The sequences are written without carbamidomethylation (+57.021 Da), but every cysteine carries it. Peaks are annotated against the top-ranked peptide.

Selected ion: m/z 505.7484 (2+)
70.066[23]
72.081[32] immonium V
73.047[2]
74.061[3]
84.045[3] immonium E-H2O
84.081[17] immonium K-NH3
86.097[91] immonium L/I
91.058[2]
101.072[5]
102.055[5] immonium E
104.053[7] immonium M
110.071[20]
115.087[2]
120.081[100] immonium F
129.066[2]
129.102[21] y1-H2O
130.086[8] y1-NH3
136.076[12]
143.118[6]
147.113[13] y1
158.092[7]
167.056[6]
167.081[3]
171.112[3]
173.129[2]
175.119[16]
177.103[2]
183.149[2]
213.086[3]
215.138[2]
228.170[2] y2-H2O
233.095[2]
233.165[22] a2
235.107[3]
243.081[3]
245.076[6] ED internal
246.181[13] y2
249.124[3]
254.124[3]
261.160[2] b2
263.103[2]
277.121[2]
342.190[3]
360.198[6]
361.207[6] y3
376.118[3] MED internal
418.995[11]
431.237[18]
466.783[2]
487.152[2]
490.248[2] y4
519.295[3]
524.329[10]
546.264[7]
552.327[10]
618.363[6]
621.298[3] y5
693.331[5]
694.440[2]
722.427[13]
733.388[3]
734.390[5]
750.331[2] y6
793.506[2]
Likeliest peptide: LFEMEDVK
How sure: 99%
Other candidates: nothing close
Precursor error: +3.2 ppm
Matched intensity: 59%
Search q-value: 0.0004
Measured neutral mass: 1009.482 Da

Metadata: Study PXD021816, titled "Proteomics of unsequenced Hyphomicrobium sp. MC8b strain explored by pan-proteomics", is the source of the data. Sample origin: Hyphomicrobium sp. MC8b. Protease for the digest: trypsin. Spectrometer: Q Exactive HF.